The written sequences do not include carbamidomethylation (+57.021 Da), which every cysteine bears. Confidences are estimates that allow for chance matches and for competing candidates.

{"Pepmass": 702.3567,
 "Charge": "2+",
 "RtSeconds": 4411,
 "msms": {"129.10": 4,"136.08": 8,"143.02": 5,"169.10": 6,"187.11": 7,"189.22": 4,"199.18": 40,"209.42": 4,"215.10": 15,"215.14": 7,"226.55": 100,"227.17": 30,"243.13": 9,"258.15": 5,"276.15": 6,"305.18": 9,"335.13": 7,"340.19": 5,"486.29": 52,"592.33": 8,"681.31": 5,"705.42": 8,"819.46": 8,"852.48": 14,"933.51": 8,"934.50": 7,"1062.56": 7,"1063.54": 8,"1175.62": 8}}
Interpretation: VDSSYFLSTVTGK (prob. 0.90)
Intensity explained: 19%; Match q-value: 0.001; Neutral mass: 1402.699 Da; Stretches of unproven order: V1-D2, S3-Y5, S8-V10, T11-K13
Identified fragments: 215.10 (b2+); 852.48 (y8+); 305.18 (y3+); 592.33 (y6+); 136.08 (imm(Y)); 705.42 (y7+); 187.11 (a2+); 129.10 (y1-H2O+)

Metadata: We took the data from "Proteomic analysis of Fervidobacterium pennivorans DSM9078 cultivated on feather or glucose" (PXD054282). In terms of species, the sample is from Fervidobacterium pennivorans DSM 9078. Experimental condition: strain: DSM 9078; genome: CP003260. Enzyme: trypsin. Data were collected on Orbitrap Exploris 480.